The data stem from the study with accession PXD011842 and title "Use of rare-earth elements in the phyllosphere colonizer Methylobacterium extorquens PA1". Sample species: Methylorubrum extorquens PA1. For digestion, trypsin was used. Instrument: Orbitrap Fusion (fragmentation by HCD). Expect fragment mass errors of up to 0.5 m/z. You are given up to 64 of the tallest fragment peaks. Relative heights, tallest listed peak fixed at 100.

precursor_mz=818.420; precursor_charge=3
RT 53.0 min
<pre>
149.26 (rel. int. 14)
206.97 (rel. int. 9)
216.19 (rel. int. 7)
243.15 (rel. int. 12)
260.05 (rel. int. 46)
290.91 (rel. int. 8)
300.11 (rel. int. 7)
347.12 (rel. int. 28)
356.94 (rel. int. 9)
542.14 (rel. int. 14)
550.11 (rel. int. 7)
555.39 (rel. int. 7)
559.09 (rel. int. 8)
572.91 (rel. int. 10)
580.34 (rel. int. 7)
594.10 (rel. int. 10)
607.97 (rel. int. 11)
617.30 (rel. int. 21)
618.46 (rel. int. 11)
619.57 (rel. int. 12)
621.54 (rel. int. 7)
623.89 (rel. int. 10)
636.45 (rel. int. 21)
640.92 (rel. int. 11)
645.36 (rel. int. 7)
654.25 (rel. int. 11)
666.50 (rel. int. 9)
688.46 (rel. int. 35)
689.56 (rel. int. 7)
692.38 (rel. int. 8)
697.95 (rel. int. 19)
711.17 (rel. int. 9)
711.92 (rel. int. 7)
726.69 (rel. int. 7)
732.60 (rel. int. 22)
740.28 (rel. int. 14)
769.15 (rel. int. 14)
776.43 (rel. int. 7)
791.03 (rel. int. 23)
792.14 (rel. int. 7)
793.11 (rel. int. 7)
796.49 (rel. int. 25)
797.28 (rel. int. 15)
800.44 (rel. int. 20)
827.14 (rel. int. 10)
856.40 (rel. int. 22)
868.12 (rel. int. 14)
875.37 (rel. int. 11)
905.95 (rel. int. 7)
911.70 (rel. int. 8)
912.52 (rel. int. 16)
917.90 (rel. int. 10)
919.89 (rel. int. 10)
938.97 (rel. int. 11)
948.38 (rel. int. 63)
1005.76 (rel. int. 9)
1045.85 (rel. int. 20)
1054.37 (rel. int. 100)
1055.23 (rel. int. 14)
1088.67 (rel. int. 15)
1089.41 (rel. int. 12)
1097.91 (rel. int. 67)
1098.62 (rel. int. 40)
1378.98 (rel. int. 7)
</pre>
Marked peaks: y7 at 617.30; y8 +A at 688.46; y12 at 1098.62; y12 2+ at 550.11; y16 2+ at 740.28; y17 2+ +T at 791.03; y19 2+ +QE at 919.89; y20 2+ +G at 948.38; y21 2+ +D at 1005.76; y22 2+ +P at 1054.37; y23 2+ +S at 1097.91; b2 +MQ at 260.05; b3 +S at 347.12; b5 +PD at 559.09; b16 2+ at 827.14; y23-H2O 2+ at 1088.67; b2-NH3 at 243.15; b5-NH3 at 542.14; y7 M+1 at 618.46; y8 M+1 at 689.56
Candidate peptides:
1) MQSPDGQETGRPAAILIAGPTASGK | very strong, 99%
Mods: none; Chemical formula: C103H173N31O36S; Bonds covered: 11 of 24; Protein match: tRNA dimethylallyltransferase (miaA, A9W640); Location: 1-25; Precursor neutral mass: 2452.238 Da; Residues whose order the peaks leave open: M1-Q2, Q7-E8, G10-A13, A14-L16, G19-K25